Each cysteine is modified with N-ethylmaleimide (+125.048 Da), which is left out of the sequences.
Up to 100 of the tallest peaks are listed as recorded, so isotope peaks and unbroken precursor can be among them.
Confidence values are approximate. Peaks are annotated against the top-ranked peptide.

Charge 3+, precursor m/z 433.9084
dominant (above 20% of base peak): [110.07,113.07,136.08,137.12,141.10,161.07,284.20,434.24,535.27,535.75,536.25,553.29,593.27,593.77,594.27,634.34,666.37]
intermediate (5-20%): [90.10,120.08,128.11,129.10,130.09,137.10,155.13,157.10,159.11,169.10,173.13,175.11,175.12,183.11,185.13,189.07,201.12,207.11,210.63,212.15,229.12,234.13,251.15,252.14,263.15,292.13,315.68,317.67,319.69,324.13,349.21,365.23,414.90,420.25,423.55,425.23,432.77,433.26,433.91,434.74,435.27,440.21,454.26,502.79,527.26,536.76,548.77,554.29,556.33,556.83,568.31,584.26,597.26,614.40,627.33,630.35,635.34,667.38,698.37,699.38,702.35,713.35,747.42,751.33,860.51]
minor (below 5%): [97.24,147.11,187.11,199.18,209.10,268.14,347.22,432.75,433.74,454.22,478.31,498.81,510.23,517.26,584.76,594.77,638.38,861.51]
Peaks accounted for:
y1 +K[Label:13C(6)15N(2)]	155.13
y2 +G	212.15
y3 +H	349.21
y3^2	175.11
y4 +A	420.25
y4^2	210.63
y5 +D	535.27
y5^2	268.14
y6 +V	634.34
y6^2	317.67
y7 +I	747.42
y8 +L	860.51
y9^2 +K[Label:13C(6)15N(2)]	498.81
y10^2 +D	556.33
y11^3 +M	414.90
b2 +GM	189.07
b4 +DK[Label:13C(6)15N(2)]	440.21
b5 +L	553.29
b6 +I	666.37
y1-18	137.12
y5-18	517.26
a2	161.07
a6	638.38
parent^3	433.91
DAH internal	324.13
DK[Label:13C(6)15N(2)]L internal	365.23
DK[Label:13C(6)15N(2)]LI internal	478.31
immonium H	110.07
b5 13C	554.29
y10^2 13C	556.83
y6 13C	635.34
b6 13C	667.38
y8 13C	861.51
Sequences that fit:
1. GMDK[Label:13C(6)15N(2)]LIVDAHGK[Label:13C(6)15N(2)]: very high, 99%
Formula: C43[13C]12H94N12[15N]4O17S
Theoretical neutral mass: 1298.6988 Da
Precursor mass error: +3.5 ppm
Intensity explained: 32%
Bonds covered: 11 of 11
Species: Drosophila melanogaster
Neutral mass: 1298.703 Da
Order taken from the database: none

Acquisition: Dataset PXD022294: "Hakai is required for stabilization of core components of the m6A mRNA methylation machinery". Organism(s): Drosophila melanogaster. Experimental condition: strain: S2R+; material: cells; silac mix: Hakai knockdown (heavy) vs lacZ control knockdown (light), forward. Enzyme used for proteolysis: trypsin. The measurements used Q Exactive Plus as the mass spectrometer and HCD for fragmentation.